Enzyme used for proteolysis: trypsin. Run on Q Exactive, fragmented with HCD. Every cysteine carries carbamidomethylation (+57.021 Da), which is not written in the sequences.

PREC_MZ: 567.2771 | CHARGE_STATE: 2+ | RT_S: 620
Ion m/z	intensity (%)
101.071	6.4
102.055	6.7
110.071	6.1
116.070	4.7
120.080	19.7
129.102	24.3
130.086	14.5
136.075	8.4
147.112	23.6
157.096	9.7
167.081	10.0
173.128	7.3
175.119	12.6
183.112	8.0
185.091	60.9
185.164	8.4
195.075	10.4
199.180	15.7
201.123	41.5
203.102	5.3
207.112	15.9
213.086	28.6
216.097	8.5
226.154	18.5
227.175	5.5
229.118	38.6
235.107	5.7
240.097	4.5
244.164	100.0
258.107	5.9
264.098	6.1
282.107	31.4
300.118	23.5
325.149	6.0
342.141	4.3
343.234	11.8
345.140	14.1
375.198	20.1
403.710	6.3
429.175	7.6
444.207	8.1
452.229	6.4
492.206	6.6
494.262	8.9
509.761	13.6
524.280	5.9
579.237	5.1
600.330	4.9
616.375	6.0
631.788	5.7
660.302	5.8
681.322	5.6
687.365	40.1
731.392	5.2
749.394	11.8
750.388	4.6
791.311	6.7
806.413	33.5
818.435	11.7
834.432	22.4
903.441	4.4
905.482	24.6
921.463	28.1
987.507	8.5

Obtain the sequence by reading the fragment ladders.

The precursor has m/z 567.2771 and charge 2+, which gives a neutral mass of 1132.540 Da.

Here is the y series, read from the C-terminus and starting from water plus a proton (19.018):
y1 147.112: +128.094 = K
y2 244.164: +97.052 = P
y3 343.234: +99.070 = V
y5 600.330: +257.096 = a gap that could be C(+57.02) + P, or E + Q
y6 687.365: +87.035 = S
y7 834.432: +147.067 = F
y8 921.463: +87.031 = S
Subtracting the last y ion from MH+: 212.08 = a gap that could be D + P

The b-ion series, read from the N-terminus, with a start of 1.007 (one proton):
b2 213.086: +212.079 = a gap that could be D + P
b3 300.118: +87.032 = S
b 791.311: +491.193 = residues left unassigned
From the last b ion up to MH+ less water: 324.23 = residues left unassigned

Partial sequence: {212.079}SFS{257.096}VPK.

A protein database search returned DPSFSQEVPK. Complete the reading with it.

Gap 212.079 -> DP (212.080)
Gap 257.096 -> QE (257.101)
Whole peptide: calculated 1132.540 Da, measured 1132.540.

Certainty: secure
Identified fragments: 101.07 is imm Q; 102.06 is imm E; 120.08 is imm F; 129.10 is y1-H2O+; 130.09 is y1-NH3+; 147.11 is y1+; 185.09 is a2+; 195.08 is b2-H2O+; 207.11 is internal SF-CO; 213.09 is b2+; 216.10 is internal SQ; 226.15 is y2-H2O+; 235.11 is internal SF; 240.10 is internal QE-H2O; 244.16 is y2+; 258.11 is internal QE; 282.11 is b3-H2O+; 300.12 is b3+; 343.23 is y3+; 345.14 is internal SQE; 429.18 is b4-H2O+; 444.21 is internal SQEV; 452.23 is y8-H2O++; 492.21 is internal FSQE; 509.76 is y9++; 600.33 is y5+; 687.37 is y6+; 791.31 is b7+; 834.43 is y7+; 921.46 is y8+
Probable co-eluting peptide: VEVGPQTFTR (2+), giving 175.12 is y1+; 229.12 is b2+; 524.28 is y4+; 749.39 is y6+; 806.41 is y7+; 905.48 is y8+